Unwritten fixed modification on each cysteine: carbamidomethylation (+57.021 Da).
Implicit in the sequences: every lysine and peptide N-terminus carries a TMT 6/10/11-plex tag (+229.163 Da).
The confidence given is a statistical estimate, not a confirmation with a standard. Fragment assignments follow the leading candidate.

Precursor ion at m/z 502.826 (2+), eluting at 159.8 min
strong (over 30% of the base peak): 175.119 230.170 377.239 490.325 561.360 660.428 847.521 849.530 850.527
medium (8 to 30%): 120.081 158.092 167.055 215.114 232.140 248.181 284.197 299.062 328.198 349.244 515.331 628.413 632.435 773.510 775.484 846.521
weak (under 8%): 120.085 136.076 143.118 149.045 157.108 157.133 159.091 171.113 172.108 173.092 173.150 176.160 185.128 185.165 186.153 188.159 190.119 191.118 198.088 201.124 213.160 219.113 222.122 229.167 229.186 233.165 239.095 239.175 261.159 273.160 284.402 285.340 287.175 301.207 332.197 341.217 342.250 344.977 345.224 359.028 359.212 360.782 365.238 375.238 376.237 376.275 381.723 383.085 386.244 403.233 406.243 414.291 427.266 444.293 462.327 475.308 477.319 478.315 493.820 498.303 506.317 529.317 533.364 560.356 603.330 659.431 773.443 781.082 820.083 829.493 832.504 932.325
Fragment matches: 175.12 -> y1 | 232.14 -> y2 | 345.22 -> y3 | 444.29 -> y4 | 515.33 -> y5 | 628.41 -> y6 | 377.24 -> b1 | 490.33 -> b2 | 561.36 -> b3 | 660.43 -> b4 | 773.51 -> b5 | 157.11 -> y1-18 | 158.09 -> y1-17 | 215.11 -> y2-17 | 328.20 -> y3-17 | 427.27 -> y4-17 | 498.30 -> y5-17 | 349.24 -> a1 | 462.33 -> a2 | 533.36 -> a3 | 632.44 -> a4 | 493.82 -> precursor-18^2 | 143.12 -> internal AV-28 | 157.13 -> internal LA-28 | 171.11 -> internal AV | 185.13 -> internal LA | 185.17 -> internal VL-28 | 213.16 -> internal VL | 284.20 -> internal LAV | 341.22 -> internal AVLG | 120.08 -> imm F | 230.17 -> intact tag
Best candidate: FLAVLGR - very high, 99%
Modifications: only the fixed ones | Molecular formula: C45[13C]4H82N11[15N]O10 | Monoisotopic mass: 1003.6381 Da | Matched intensity: 61% | Bonds covered: 6 of 6 | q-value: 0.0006 | Order not fixed by the main ion series: none

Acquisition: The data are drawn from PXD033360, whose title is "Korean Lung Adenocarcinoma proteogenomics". The specimen is from Homo sapiens. Conditions of this sample: material: lung tissue; clinical group: never-smoker lung adenocarcinoma without EGFR or ALK alteration; extract: tryptic peptides, high-pH reversed-phase fraction, global proteome; fraction: 9. Proteolysis: trypsin. Acquisition details: instrument Q Exactive, fragmentation HCD.